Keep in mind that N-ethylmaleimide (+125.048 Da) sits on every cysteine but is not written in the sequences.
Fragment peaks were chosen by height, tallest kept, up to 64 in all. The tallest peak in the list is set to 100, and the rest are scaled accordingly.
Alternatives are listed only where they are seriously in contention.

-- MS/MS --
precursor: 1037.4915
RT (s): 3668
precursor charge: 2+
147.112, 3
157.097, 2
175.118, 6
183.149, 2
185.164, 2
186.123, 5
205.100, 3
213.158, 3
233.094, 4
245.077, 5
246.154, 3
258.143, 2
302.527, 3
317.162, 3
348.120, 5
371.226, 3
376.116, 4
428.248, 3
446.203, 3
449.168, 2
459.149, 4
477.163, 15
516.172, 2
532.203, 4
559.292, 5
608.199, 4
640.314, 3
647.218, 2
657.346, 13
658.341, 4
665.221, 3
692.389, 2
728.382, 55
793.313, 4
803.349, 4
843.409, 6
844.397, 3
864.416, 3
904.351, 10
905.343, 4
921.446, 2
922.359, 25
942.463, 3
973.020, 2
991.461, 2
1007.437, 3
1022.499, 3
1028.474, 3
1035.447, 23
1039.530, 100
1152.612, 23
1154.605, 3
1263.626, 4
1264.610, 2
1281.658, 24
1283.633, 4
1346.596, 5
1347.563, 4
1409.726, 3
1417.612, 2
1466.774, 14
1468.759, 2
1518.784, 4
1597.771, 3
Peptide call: TMDEMGKEIPVDAPWQAR
ID confidence: 99%
Not ruled out: -
Molecular formula: C89H140N24O29S2 | Precursor mass error: +1.2 ppm | Explained intensity: 85% | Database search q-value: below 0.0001 | From protein: Amine oxidase [flavin-containing] A (Maoa, P21396) | Observed mass: 2072.968 Da
Explained peaks:
mz,ion
175.118,y1
186.123,int. GK
205.100,a2
233.094,b2
245.077,int. DE
246.154,y2
258.143,int. KE
317.162,int. MGK
348.120,b3
371.226,int. KEI
376.116,int. MDE
428.248,int. GKEI
446.203,int. EMGK
449.168,a4
459.149,b4-H2O
477.163,b4
608.199,b5
640.314,y5-NH3
647.218,b6-H2O
657.346,y5
665.221,b6
728.382,y6
793.313,b7
843.409,y7
904.351,b8-H2O
905.343,b8-NH3
921.446,y16²⁺
922.359,b8
942.463,y8
1022.499,y9-NH3
1028.474,prec-H2O²⁺
1035.447,b9
1039.530,y9
1152.612,y10
1263.626,y11-H2O
1264.610,y11-NH3
1281.658,y11
1346.596,b12
1409.726,y12
1417.612,b13
1466.774,y13

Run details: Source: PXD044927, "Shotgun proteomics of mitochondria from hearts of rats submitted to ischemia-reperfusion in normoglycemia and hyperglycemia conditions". Sample origin: Rattus norvegicus. Sample details: material: cardiac mitochondria; treatment: ex vivo ischemia-reperfusion; medium: hyperglycemic Krebs-Henseleit buffer. Proteolysis: trypsin. The measurements were made on Q Exactive HF.